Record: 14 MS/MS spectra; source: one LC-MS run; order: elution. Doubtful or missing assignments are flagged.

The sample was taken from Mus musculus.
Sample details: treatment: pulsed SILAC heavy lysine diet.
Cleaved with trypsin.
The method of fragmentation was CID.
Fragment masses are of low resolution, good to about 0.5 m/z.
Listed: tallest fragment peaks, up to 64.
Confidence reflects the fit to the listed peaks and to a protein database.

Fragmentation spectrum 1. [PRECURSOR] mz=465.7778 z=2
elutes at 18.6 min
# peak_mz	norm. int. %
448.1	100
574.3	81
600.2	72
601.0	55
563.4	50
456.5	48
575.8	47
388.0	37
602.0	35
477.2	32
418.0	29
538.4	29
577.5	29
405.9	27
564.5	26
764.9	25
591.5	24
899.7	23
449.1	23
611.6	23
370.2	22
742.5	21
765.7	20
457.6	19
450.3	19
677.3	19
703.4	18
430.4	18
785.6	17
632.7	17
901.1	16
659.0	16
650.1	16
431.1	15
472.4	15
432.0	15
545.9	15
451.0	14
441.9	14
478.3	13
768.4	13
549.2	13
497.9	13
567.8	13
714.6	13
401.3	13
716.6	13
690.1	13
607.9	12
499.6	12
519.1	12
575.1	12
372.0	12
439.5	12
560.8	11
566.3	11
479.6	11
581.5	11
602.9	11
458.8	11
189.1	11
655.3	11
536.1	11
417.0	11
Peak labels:
477.2,y4
611.6,y5 +K[Label:13C(6)]
742.5,y6 +M
372.0,y6^2
189.1,b2 +ST
456.5,parent-H2O^2
478.3,y4 iso1
Peptide: STMK[Label:13C(6)]PVQK[Label:13C(6)]
Reliability: 30%
Lower-ranked matches: none found

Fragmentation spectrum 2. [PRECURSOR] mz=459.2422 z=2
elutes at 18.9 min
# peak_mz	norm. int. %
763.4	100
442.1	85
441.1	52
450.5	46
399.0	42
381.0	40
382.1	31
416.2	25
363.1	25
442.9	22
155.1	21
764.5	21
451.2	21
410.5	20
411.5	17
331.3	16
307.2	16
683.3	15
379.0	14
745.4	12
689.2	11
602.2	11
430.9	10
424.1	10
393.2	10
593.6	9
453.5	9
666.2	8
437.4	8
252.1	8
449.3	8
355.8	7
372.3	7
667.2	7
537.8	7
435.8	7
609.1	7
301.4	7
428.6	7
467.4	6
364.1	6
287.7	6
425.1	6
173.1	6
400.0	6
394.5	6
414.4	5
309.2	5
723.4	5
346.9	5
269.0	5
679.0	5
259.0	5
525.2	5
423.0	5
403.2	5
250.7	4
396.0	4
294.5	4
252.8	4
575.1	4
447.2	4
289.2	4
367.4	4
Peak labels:
307.2,y3 +PGK[Label:13C(6)]
451.2,y5 +GS
666.2,y8 +GSA
763.4,y9 +P
430.9,y10^2 +P
155.1,b2 +GP
252.1,b3 +P
309.2,b4 +G
467.4,b6 +SA
289.2,y3-H2O
745.4,y9-H2O
449.3,b6-H2O
450.5,parent-H2O^2
764.5,y9 iso1
Peptide: GPPGSAGSPGK[Label:13C(6)]
Reliability: 99%
Lower-ranked matches: none found
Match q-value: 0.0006

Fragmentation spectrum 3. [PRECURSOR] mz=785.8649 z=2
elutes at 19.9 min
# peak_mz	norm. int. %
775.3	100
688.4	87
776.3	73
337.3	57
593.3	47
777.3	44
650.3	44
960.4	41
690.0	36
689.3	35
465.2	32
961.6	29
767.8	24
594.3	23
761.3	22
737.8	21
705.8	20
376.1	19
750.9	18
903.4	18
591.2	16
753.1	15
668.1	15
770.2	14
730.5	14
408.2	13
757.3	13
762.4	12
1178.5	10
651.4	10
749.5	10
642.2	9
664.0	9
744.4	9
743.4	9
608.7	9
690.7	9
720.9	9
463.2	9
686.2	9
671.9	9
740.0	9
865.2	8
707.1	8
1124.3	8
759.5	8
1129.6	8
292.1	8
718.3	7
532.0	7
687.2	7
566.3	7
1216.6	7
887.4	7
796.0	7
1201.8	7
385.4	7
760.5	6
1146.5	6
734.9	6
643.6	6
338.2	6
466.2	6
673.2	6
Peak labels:
376.1,y4
463.2,y5 +S
591.2,y6 +Q
775.3,y8 +PS
903.4,y9 +Q
960.4,y10 +G
1216.6,y13 +AGQ
608.7,y13^2
668.1,b7
757.3,y8-H2O
337.3,b3-H2O
408.2,b4-H2O
465.2,b5-H2O
593.3,b6-H2O
650.3,b7-H2O
1178.5,b12-NH3
651.4,b7-H2O iso1
961.6,y10 iso1
Peptide: Q[Deamidated]PQAGQGQPSQSGSGR
Reliability: 55%
Lower-ranked matches: QPQ[Deamidated]AGQGQPSQSGSGR (prob. 30%); QPQAGQ[Deamidated]GQPSQSGSGR (prob. 10%)

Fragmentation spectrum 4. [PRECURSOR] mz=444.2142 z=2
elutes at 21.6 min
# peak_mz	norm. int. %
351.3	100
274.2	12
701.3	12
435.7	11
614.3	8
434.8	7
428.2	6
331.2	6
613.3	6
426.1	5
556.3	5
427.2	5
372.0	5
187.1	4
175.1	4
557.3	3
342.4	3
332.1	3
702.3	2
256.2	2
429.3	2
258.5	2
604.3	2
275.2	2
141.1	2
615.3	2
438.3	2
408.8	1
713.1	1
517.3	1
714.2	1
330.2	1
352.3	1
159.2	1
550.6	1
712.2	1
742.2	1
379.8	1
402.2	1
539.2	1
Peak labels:
275.2,y2 +VR[Deamidated]
614.3,y6
274.2,b3 +GSE
331.2,b4 +G
428.2,b5 +P
556.3,b6 +Q
613.3,b7 +G
256.2,b3-H2O
429.3,b5 iso1
615.3,y6 iso1
Peptide: GSEGPQGVR[Deamidated]
Reliability: 85%
Lower-ranked matches: ADPSQDVR (prob. 5%)
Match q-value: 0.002

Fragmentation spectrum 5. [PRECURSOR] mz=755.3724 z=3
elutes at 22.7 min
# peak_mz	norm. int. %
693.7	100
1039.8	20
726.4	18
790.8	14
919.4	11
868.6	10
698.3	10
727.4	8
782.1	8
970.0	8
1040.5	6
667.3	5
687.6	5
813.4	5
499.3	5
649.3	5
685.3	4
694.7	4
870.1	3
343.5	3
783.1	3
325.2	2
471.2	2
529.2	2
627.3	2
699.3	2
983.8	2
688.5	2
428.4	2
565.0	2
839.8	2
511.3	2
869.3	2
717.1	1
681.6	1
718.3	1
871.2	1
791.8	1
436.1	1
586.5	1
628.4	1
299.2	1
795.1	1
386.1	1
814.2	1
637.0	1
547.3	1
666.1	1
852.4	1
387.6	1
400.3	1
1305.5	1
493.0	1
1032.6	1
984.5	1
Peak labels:
649.3,y13^2
698.3,y14^2 +P
726.4,y15^2 +G
790.8,y16^2 +Q
868.6,y18^2 +GV
919.4,y19^2 +T
1039.8,y22^2 +P[Oxidation]GA
693.7,y22^3
529.2,b6
685.3,b8 +GV
813.4,b9 +Q
627.3,y6-NH3
667.3,b8-H2O
814.2,b9 iso1
Peptide: GEP[Oxidation]GATGVQGPP[Oxidation]GPAGEEGKRGAR
Reliability: 35%
Lower-ranked matches: none found

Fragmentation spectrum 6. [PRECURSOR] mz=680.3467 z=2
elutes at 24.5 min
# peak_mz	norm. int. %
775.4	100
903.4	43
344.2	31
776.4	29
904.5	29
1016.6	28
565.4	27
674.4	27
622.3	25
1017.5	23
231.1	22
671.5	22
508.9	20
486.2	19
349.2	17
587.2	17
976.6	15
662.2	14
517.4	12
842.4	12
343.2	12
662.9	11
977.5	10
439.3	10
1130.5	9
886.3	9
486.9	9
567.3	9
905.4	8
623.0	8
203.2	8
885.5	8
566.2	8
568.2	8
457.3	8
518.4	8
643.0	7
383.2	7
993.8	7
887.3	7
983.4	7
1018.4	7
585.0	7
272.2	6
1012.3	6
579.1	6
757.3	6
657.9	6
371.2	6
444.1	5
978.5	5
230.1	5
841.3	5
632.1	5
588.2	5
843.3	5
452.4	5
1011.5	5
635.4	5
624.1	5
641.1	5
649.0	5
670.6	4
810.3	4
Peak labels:
349.2,y3 +SSR
486.2,y4 +H
587.2,y5 +T
674.4,y6 +S
775.4,y7 +T
903.4,y8 +Q
452.4,y8^2
1016.6,y9 +L
508.9,y9^2
565.4,y10^2 +I
231.1,b2 +TQ[Deamidated]
344.2,b3 +I
457.3,b4 +L
1011.5,b9
757.3,y7-H2O
885.5,y8-H2O
439.3,b4-H2O
567.3,b5-H2O
203.2,a2
671.5,parent-H2O^2
588.2,y5 iso1
776.4,y7 iso1
904.5,y8 iso1
1017.5,y9 iso1
Peptide: TQ[Deamidated]ILQTSTHSSR
Reliability: 95%
Lower-ranked matches: none found
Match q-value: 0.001

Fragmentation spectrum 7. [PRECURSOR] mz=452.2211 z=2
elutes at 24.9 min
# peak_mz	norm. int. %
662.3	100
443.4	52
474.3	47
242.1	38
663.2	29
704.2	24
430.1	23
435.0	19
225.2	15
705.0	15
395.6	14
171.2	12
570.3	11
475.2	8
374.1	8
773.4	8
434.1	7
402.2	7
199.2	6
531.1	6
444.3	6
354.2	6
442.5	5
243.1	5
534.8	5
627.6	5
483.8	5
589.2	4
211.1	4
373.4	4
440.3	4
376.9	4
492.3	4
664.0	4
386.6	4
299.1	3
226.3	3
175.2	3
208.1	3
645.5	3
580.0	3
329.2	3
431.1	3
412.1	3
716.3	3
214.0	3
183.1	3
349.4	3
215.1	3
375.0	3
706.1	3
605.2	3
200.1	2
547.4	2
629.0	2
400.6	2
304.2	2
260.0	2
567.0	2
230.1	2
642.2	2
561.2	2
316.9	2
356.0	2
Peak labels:
175.2,y1 +R
492.3,y4 +M[Oxidation]GP[Oxidation]
605.2,y5 +P[Oxidation]
662.3,y6 +G
171.2,b2 +GL
242.1,b3 +A
299.1,b4 +G
412.1,b5 +P[Oxidation]
716.3,y7-NH3
443.4,parent-H2O^2
663.2,y6 iso1
Peptide: GLAGP[Oxidation]M[Oxidation]GP[Oxidation]R
Reliability: 30%
Lower-ranked matches: LQSDSEPK (prob. 10%)

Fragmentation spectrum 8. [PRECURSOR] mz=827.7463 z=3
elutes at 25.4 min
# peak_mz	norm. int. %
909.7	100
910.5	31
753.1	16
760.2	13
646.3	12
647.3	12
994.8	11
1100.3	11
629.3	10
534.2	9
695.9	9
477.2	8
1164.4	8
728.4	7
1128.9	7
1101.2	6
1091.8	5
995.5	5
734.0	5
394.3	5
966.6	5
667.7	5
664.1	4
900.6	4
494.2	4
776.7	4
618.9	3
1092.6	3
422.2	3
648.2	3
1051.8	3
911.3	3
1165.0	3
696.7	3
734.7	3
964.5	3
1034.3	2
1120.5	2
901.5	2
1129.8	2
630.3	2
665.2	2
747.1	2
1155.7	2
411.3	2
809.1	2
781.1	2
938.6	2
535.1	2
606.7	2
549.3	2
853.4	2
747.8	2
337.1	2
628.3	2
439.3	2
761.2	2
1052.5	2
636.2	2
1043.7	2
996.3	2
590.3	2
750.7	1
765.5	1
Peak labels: -
Peptide: no reliable match

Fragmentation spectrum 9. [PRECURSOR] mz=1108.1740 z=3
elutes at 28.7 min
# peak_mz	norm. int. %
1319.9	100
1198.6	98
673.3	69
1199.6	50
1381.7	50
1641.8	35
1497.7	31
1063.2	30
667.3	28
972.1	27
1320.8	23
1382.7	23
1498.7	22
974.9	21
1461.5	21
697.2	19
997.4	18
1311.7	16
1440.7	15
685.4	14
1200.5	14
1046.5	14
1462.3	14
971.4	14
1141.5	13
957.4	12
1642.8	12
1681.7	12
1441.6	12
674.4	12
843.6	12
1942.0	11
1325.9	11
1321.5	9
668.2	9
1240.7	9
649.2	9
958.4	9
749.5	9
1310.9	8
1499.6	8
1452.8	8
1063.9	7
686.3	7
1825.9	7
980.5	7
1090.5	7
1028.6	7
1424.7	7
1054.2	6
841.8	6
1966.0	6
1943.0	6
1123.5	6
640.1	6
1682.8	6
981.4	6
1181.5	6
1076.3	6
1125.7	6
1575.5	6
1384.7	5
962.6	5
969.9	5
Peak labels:
673.3,y7
843.6,y9 +GL
957.4,y10 +N
1028.6,y11 +A
1198.6,y13 +P[Oxidation]G
1384.7,y15 +GE
1497.7,y16 +P[Oxidation]
749.5,y16^2
1641.8,y18 +GS
1942.0,y21 +GKD
971.4,y21^2
1319.9,y28^2
1461.5,y31^2 +P[Oxidation]GI
1046.5,y34^3 +AGS
685.4,b8
1381.7,b15
1681.7,b18 +GKD
1825.9,b20 +GS
969.9,b21^2 +P[Oxidation]
1063.2,b23^2 +GE
1240.7,b27^2
1325.9,b29^2 +GL
962.6,y21-H2O^2
667.3,b8-H2O
1054.2,b23-H2O^2
668.2,b8-H2O iso1
674.4,y7 iso1
686.3,b8 iso1
958.4,y10 iso1
1199.6,y13 iso1
1382.7,b15 iso1
1498.7,y16 iso1
1642.8,y18 iso1
1682.8,b18 iso1
1943.0,y21 iso1
Peptide: GEAGSP[Oxidation]GIP[Oxidation]GPKGEDGKDGSP[Oxidation]GEP[Oxidation]GANGLP[Oxidation]GAAGER
Reliability: 35%
Lower-ranked matches: none found

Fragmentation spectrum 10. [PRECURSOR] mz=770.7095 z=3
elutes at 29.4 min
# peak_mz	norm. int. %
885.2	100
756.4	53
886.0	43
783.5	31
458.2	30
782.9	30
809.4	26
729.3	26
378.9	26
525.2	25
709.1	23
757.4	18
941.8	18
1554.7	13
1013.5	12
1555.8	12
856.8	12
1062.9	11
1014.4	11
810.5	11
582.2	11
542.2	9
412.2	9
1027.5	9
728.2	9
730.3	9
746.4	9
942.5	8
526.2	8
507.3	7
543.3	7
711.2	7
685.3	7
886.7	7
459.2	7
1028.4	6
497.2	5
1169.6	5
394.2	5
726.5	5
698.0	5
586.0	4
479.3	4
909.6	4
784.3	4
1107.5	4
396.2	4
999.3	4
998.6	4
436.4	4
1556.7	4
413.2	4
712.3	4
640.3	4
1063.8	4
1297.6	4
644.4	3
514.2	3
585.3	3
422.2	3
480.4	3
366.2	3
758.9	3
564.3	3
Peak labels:
458.2,y4
756.4,y7 +P[Oxidation]GK
378.9,y7^2
436.4,y8^2 +D
1169.6,y12
585.3,y12^2
1297.6,y13 +K
698.0,y14^2 +P
726.5,y15^2 +G
782.9,y16^2 +P[Oxidation]
856.8,y17^2 +F
885.2,y18^2 +G
941.8,y19^2 +I
998.6,y20^2 +N
1027.5,y21^2 +G
1062.9,y22^2 +A
542.2,b6
746.4,b8 +GF
1013.5,b11 +P[Oxidation]GP
1554.7,b17
412.2,b5-NH3
525.2,b6-NH3
582.2,b7-NH3
728.2,b8-H2O
729.3,b8-NH3
413.2,b5-NH3 iso1
459.2,y4 iso1
526.2,b6-NH3 iso1
730.3,b8-NH3 iso1
757.4,y7 iso1
1555.8,b17 iso1
Peptide: GEAGNIGFP[Oxidation]GPKGPSGDP[Oxidation]GKPGER
Reliability: 70%
Lower-ranked matches: none found

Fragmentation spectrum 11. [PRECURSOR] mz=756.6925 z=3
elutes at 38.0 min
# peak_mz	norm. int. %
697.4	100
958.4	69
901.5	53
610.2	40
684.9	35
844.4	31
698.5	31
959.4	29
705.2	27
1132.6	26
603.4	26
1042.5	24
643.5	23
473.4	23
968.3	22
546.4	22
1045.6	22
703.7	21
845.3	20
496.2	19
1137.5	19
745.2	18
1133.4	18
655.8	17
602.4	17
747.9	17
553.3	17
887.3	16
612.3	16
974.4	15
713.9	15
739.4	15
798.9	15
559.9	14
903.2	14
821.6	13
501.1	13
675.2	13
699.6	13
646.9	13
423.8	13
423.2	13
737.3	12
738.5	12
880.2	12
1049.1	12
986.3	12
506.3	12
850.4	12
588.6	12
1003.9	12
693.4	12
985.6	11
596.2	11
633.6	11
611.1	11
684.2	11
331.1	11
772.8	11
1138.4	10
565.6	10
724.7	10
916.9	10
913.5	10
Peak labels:
496.2,y4
553.3,y5 +G
610.2,y6 +G
697.4,y7 +S
844.4,y8 +F
901.5,y9 +G
958.4,y10 +G
1045.6,y11 +S
1132.6,y12 +S
602.4,b6
612.3,b13^2
655.8,b14^2 +S
887.3,b20^2
611.1,y6 iso1
698.5,y7 iso1
845.3,y8 iso1
959.4,y10 iso1
Peptide: VSSTR[Methyl]GSLGGGYSSGGFSGGSFSR
Reliability: 70%
Lower-ranked matches: none found

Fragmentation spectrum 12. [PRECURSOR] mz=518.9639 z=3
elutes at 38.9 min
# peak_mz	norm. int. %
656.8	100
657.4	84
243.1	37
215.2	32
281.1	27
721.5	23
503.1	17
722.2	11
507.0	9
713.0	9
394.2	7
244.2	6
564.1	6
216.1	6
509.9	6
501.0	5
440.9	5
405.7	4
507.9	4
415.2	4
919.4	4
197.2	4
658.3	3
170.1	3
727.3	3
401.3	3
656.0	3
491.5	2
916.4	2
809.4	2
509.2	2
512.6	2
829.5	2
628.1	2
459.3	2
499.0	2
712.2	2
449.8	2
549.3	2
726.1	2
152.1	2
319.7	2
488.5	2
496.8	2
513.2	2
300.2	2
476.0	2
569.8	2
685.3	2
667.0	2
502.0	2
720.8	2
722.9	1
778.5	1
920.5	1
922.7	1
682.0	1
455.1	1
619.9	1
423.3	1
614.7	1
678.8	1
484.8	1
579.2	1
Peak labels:
394.2,y4
509.2,y5 +D
829.5,y8 +ADK[Label:13C(6)]
415.2,y8^2
507.0,y10^2 +AL
564.1,y11^2 +L
656.8,y13^2 +GE
721.5,y14^2 +E
243.1,b2 +LE
215.2,a2
Peptide: LEGELALADK[Label:13C(6)]DVAAK[Label:13C(6)]
Reliability: 99%
Lower-ranked matches: none found
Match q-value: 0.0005

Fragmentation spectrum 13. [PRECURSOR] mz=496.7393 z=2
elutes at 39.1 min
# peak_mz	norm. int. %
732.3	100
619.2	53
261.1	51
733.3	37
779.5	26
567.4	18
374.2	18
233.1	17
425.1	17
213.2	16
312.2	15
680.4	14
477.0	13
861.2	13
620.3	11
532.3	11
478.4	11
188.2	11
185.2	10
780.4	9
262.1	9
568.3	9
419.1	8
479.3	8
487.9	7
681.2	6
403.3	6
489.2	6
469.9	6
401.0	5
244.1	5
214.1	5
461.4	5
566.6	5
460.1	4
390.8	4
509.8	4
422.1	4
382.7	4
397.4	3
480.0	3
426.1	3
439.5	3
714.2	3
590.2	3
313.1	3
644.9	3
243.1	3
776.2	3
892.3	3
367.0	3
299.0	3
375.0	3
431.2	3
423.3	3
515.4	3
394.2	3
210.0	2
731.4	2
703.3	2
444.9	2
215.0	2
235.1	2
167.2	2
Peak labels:
403.3,y3 +LN[Deamidated]R
532.3,y4 +E
619.2,y5 +S
732.3,y6 +I
431.2,y7^2 +E
261.1,b2 +ME
374.2,b3 +I
590.2,b5 +SE
703.3,b6 +L
243.1,b2-H2O
233.1,a2
620.3,y5 iso1
733.3,y6 iso1
Peptide: MEISELN[Deamidated]R
Reliability: 99%
Lower-ranked matches: none found
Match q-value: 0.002

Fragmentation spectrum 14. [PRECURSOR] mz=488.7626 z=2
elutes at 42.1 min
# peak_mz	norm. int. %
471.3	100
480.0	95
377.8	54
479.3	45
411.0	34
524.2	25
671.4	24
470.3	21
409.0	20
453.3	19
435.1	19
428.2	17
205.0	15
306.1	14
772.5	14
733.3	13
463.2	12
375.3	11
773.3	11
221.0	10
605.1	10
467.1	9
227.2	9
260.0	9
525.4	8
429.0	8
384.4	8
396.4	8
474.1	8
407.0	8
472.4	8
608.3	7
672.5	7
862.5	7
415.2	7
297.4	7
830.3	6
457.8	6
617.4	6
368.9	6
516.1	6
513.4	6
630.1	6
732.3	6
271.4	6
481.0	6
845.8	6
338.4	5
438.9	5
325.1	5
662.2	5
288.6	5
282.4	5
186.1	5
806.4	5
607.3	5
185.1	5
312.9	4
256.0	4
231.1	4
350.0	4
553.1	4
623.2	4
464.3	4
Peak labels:
467.1,y5
524.2,y6 +G
671.4,y7 +F
772.5,y8 +T
205.0,b2 +FG
306.1,b3 +T
453.3,b4 +F
377.8,y8-H2O^2
435.1,b4-H2O
662.2,b7-H2O
806.4,b9-H2O
480.0,parent-H2O^2
525.4,y6 iso1
672.5,y7 iso1
Peptide: FGTFGGLGSK[Label:13C(6)]
Reliability: 99%
Lower-ranked matches: none found
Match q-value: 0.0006